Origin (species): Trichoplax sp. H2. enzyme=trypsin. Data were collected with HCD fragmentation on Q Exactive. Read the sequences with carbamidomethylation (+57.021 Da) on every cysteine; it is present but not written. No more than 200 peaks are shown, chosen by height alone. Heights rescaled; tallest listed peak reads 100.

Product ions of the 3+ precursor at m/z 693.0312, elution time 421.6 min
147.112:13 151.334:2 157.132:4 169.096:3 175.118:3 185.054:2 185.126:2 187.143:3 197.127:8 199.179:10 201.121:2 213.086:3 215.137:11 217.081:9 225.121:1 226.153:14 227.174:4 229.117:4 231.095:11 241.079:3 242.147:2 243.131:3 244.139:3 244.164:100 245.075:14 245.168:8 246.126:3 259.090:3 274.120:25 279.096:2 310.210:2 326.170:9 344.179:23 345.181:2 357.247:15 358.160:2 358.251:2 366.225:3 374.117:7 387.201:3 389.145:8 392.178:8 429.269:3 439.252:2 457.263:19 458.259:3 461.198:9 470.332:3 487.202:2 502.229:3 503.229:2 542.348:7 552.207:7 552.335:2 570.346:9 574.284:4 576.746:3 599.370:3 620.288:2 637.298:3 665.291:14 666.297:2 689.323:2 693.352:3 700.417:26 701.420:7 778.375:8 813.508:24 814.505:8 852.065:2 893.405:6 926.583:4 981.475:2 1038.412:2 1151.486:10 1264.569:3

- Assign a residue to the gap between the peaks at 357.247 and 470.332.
  The residue mass of leucine or isoleucine (L/I) is 113.084, which matches the gap of 113.085.

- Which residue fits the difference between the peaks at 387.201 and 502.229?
  Between the peaks lies a gap of 115.028, matching aspartate (D), for which the residue mass is 115.027.

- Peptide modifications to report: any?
  No, nothing to report.

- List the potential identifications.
  LCIDYIDEEILTELIPK (very strong, 99%)

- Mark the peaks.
  147.112: y1
244.164: y2
357.247: y3
470.332: y4
599.370: y5
700.417: y6
813.508: y7
926.583: y8
274.120: b2
387.201: b3
502.229: b4
665.291: b5
778.375: b6
893.405: b7
1151.486: b9
1264.569: b10
226.153: y2-H2O
246.126: a2
637.298: a5
187.143: int. LT-CO
197.127: int. LT-H2O
199.179: int. IL-CO
201.121: int. ID-CO
213.086: int. TE-H2O
215.137: int. LT
217.081: int. DE-CO
225.121: int. EI-H2O
227.174: int. IL
229.117: int. ID
231.095: int. TE
241.079: int. EE-H2O
243.131: int. EI
245.075: int. DE
259.090: int. EE
279.096: int. DY
326.170: int. LTE-H2O
344.179: int. LTE
358.160: int. IDE
374.117: int. DEE
389.145: int. CID
392.178: int. IDY
457.263: int. EILT
487.202: int. IDEE
552.207: int. CIDY
245.168: y2 iso1
345.181: int. LTE iso1
358.251: y3 iso1
503.229: b4 iso1
666.297: b5 iso1
701.420: y6 iso1
814.505: y7 iso1

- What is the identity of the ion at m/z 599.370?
  That's y5 at m/z 599.370, in other words the last 5 residues (ELIPK), charge 1+.